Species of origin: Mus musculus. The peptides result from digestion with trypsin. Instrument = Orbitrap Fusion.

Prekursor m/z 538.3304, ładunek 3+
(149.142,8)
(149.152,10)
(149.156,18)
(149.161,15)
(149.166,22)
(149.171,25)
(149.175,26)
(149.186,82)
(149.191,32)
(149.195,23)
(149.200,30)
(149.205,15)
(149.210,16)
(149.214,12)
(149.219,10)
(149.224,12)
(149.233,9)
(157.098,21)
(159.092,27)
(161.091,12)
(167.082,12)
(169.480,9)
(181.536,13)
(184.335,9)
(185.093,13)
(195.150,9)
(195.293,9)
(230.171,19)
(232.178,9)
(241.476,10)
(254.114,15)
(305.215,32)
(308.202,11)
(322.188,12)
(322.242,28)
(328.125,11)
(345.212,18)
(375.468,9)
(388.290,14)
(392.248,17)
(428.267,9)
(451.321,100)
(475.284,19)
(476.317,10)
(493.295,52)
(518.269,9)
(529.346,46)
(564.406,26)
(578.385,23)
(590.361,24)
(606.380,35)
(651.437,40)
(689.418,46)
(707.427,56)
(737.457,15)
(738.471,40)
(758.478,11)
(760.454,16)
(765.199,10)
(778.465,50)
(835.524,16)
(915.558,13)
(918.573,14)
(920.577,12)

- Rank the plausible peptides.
  * [TMTpro]-STLTAPSSLK[TMTpro] | secure

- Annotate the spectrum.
  y1 (451.321); y2 (564.406); y3 (651.437); y4 (738.471); y5 (835.524); b1 (392.248); b2 (493.295); b3 (606.380); b4 (707.427); b5 (778.465); b2-H2O (475.284); b4-H2O (689.418); b5-H2O (760.454); a3 (578.385); intact tag (305.215)

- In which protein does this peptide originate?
  SEC24 homolog B, COPII coat complex component (Sec24b, Q80ZX0), residues 1046 to 1055.

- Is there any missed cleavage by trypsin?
  Missed cleavages: none.

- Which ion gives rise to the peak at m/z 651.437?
  mz=651.437; ion=y3; description=the last 3 residues (SLK), charge 1+